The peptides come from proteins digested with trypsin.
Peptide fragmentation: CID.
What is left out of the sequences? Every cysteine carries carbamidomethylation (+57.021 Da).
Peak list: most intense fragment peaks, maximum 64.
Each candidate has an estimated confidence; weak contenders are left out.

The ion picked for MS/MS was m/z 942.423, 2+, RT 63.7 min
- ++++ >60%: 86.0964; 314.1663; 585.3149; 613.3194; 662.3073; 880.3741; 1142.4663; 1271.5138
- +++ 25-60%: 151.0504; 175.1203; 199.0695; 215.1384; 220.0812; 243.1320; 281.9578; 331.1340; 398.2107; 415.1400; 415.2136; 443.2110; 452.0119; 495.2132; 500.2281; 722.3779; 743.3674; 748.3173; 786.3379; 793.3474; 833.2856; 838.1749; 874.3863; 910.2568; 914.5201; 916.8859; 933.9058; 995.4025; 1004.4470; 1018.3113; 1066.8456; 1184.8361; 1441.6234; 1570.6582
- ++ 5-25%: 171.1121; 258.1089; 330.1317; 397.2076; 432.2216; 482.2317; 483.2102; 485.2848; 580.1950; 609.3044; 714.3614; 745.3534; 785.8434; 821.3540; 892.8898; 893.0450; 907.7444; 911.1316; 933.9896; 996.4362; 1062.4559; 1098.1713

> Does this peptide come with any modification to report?
No modifications to list.

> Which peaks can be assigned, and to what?
y1 at 175.12, y3 at 432.22, y5 at 662.31, y6 at 793.35, y7 at 880.37, y8 at 995.40, y9 at 1142.47, y10 at 1271.51, y12 at 1441.62, y13 at 1570.66, y13++ at 785.84, y14++ at 821.35, b2 at 243.13, b3 at 314.17, b4 at 443.21, b5 at 500.23, b6 at 613.32, b9 at 1004.45, b5-H2O at 482.23, a2 at 215.14, a4 at 415.21, precursor-NH3++ at 933.91, int. GI at 171.11, int. EQ at 258.11, immonium L/I at 86.10

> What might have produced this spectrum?
* LEAEGIEFDSMTEEQR: 99%

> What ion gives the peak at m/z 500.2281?
Peak m/z 500.2281 -> b5: the first 5 residues (LEAEG), charge 1+.

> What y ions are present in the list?
y1, y3, y5, y6, y7, y8, y9, y10, y12, y13 and y14.